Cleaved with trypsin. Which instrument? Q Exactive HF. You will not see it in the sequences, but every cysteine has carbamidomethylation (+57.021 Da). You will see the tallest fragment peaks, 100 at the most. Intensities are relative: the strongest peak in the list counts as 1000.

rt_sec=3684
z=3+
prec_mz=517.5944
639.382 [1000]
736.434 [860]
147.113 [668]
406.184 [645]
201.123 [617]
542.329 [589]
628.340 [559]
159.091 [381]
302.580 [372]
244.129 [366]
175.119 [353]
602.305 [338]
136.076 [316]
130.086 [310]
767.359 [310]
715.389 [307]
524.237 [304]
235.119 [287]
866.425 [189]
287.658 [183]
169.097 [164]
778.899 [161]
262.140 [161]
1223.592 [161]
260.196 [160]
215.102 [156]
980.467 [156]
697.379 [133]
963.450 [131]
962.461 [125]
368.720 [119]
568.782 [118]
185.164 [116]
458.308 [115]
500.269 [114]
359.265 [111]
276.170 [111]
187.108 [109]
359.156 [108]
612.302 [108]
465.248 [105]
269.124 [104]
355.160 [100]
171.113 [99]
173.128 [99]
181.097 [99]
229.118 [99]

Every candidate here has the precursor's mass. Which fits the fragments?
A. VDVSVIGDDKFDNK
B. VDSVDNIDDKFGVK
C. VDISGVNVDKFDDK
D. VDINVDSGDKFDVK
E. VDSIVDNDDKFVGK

VDISGVNVDKFDDK, option C. Ion types: b and y; matched: 3 for A, 2 for B, 10 for C, 4 for D and 3 for E.

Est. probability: 0.99
Fragment annotation:
130.09: y1-NH3
147.11: y1
187.11: a2
215.10: b2
244.13: y2-H2O
262.14: y2
359.16: y3-H2O
524.24: y4
568.78: y10^2
612.30: y11^2
767.36: y6
866.43: y7
962.46: y8-H2O
963.45: y8-NH3
980.47: y8
1223.59: y11